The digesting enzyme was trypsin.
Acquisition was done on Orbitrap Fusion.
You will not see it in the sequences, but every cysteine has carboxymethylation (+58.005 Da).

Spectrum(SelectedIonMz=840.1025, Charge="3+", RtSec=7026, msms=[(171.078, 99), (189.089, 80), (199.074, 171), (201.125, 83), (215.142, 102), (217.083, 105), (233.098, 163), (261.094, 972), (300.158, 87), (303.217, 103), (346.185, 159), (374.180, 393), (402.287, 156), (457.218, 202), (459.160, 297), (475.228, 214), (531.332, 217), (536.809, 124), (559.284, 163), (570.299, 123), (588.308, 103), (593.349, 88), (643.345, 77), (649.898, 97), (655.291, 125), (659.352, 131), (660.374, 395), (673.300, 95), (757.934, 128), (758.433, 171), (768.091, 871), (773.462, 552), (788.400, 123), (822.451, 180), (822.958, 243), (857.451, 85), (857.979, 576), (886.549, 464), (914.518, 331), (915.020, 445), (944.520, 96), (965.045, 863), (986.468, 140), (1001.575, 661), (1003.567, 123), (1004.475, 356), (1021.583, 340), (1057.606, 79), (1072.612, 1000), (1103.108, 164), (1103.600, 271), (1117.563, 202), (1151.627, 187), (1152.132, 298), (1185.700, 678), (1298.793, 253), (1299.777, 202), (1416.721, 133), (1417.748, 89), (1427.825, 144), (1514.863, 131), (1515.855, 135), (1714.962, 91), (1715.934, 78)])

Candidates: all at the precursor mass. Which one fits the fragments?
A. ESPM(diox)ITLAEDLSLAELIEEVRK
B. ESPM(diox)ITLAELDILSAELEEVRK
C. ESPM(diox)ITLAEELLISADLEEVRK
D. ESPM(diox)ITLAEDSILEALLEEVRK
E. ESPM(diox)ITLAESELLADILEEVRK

ESPM(diox)ITLAESELLADILEEVRK, option E. Series b and y, matched ions: 17 for A, 17 for B, 16 for C, 17 for D and 25 for E.

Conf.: probable, 90%
Explained peaks: 189.089 a2, 199.074 b2-H2O, 215.142 internal IT, 217.083 b2, 233.098 internal PM(diox)-CO, 261.094 internal PM(diox), 300.158 internal LAD, 303.217 y2, 374.180 internal PM(diox)I, 402.287 y3, 459.160 b4-H2O, 475.228 internal PM(diox)IT, 531.332 y4, 536.809 y9^2, 593.349 y10^2, 643.345 y5-NH3, 649.898 y11^2, 659.352 internal PM(diox)ITLA, 660.374 y5, 673.300 b6-H2O, 757.934 y13^2, 758.433 y13^2+i, 768.091 y20^3, 773.462 y6, 822.451 y14^2, 822.958 y14^2+i, 857.979 y15^2, 886.549 y7, 914.518 y16^2, 915.020 y16^2+i, 965.045 y17^2, 986.468 b9-H2O, 1001.575 y8, 1004.475 b9, 1021.583 y18^2, 1072.612 y9, 1103.108 y19^2, 1103.600 y19^2+i, 1151.627 y20^2, 1152.132 y20^2+i, 1185.700 y10, 1298.793 y11, 1427.825 y12, 1514.863 y13, 1515.855 y13+i, 1714.962 y15